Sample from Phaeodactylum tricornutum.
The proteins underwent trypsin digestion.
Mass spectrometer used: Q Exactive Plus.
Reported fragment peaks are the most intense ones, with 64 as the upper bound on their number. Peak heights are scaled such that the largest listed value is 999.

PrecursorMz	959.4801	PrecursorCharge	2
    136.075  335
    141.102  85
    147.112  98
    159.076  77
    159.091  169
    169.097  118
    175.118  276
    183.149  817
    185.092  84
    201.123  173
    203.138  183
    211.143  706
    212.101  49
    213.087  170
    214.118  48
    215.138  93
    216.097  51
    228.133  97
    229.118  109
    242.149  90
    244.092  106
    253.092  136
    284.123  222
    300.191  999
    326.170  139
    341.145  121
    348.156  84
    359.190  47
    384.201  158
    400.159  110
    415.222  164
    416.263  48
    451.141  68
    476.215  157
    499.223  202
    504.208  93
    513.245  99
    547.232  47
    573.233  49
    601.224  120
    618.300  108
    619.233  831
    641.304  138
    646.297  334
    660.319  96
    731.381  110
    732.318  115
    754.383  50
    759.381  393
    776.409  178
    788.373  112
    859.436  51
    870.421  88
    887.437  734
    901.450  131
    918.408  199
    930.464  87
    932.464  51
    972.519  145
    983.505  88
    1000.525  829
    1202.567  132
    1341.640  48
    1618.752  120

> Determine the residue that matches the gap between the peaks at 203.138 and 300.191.
Measured gap 97.053 versus residue mass 97.053: a match to proline (P).

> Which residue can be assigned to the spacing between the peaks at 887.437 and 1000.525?
The spacing comes out at 113.088. That corresponds to leucine or isoleucine (L/I), residue mass 113.084.

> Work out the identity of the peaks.
203.14 = y2 +LA, 300.19 = y3 +P, 415.22 = y4 +D, 918.41 = y9, 384.20 = b3 +VFH, 499.22 = b4 +D, 646.30 = b5 +F, 759.38 = b6 +L, 887.44 = b7 +Q, 1000.53 = b8 +L, 1618.75 = b14, 732.32 = y7-H2O, 870.42 = b7-NH3, 983.51 = b8-NH3, 618.30 = a5, 731.38 = a6, 141.10 = int. PA-CO, 169.10 = int. PA, 183.15 = int. LP-CO, 185.09 = int. DP-CO, 211.14 = int. LP, 213.09 = int. DP, 242.15 = int. LQ, 244.09 = int. ADG, 253.09 = int. HD, 284.12 = int. PAD, 326.17 = int. DPL, 341.15 = int. PADG, 400.16 = int. FHD, 451.14 = int. DGYD, 504.21 = int. PADGY, 513.25 = int. HDFL, 547.23 = int. FHDF, 619.23 = int. PADGYD, 136.08 = imm(Y)

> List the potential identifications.
VFHDFLQLPADGYDPLA, probability 90%